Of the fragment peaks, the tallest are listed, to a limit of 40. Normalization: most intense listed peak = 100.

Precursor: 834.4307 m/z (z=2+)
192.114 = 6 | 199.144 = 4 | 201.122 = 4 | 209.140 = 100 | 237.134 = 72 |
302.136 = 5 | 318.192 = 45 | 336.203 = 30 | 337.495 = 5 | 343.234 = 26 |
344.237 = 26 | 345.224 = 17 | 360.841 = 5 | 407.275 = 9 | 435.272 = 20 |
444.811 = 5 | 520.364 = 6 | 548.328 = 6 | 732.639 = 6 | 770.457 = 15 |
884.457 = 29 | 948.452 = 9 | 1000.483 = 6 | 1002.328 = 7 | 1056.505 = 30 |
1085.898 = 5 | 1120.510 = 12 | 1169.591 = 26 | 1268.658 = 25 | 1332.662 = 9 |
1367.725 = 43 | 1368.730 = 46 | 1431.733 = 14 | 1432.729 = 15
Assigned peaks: 345.224 is y3; 948.452 is y9; 1120.510 is y11; 1332.662 is y13; 1431.733 is y14; 237.134 is b2; 336.203 is b3; 435.272 is b4; 318.192 is b3-H2O; 209.140 is a2; 407.275 is a4; 199.144 is internal VV; 1432.729 is y14 isotope
Match: HVVVIGDGNVSMDVAR (confidence 60%); or HVVVIGDGNVAM[Oxidation]DVAR (confidence 30%)
The evidence is split between these peptides.

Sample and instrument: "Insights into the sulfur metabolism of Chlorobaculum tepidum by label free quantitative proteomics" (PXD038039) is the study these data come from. Sample from Chlorobaculum tepidum TLS. Sample conditions: material: whole cell lysate; time: 20 hours post incubation. For digestion, trypsin was used. MS/MS fragmentation: HCD.